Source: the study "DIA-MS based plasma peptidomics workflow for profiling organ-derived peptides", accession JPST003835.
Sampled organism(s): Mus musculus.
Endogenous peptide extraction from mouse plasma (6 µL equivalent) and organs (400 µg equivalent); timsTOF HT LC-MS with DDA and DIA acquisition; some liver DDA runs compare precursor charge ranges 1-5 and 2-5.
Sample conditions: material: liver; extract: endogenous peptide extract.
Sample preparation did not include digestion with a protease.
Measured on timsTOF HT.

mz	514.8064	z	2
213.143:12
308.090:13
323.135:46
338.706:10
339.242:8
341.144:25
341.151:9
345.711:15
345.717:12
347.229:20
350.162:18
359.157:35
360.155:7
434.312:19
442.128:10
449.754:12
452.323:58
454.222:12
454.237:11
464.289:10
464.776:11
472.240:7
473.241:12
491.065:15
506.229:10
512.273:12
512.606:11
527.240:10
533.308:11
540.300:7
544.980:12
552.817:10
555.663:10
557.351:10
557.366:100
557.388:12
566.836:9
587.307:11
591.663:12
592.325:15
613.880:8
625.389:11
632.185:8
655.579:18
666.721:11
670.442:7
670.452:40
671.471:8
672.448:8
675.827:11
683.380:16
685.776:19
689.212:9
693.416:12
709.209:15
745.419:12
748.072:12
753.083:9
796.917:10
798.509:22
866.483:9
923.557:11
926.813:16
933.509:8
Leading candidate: ETQIPLKLS 0.99
Modified residues: none; Calculated mass: 1027.5914 Da; Explained intensity: 33%; Bonds covered: 5 of 8; Neutral mass: 1027.598 Da; Residues whose order the peaks leave open: E1-T2, P5-L6, K7-L8
Marked peaks: int. PLK (339.24), b3-H2O (341.14), y3 (347.23), b3 (359.16), int. IPLK (452.32), b4 (472.24), y5 (557.37), y6 (670.45), y7 (798.51), b8 (923.56)